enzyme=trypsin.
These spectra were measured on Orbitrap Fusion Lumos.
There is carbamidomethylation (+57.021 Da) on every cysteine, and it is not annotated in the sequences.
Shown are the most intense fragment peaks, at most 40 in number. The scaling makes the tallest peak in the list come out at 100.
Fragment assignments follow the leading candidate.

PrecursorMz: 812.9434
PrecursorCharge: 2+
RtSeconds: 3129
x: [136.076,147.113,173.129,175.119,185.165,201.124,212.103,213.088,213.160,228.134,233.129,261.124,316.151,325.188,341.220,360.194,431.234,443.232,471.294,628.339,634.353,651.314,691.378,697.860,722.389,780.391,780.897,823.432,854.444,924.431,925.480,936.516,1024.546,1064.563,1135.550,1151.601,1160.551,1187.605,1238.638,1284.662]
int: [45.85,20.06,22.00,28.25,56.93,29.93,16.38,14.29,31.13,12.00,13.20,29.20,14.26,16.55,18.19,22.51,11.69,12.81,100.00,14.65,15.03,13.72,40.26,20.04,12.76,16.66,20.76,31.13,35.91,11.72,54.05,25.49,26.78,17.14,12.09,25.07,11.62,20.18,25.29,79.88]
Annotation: {"147.113": "y1 +K", "471.294": "y4 +PNL", "634.353": "y5 +Y", "691.378": "y6 +G", "854.444": "y7 +Y", "925.480": "y8 +A", "1024.546": "y9 +V", "1187.605": "y10 +Y", "1284.662": "y11 +P", "213.160": "b2 +IV", "341.220": "b3 +Q", "185.165": "a2", "212.103": "int. PN", "228.134": "int. VQ", "233.129": "int. PY-CO", "261.124": "int. PY", "325.188": "int. VQP", "360.194": "int. PYV", "651.314": "int. PYVAYG", "136.076": "Y immonium"}
Candidate: IVQPYVAYGYPNLK
ID confidence: secure
Modified residues: none
Molecular formula: C79H117N17O20
Precursor mass error: +3.8 ppm
Precursor neutral mass: 1623.872 Da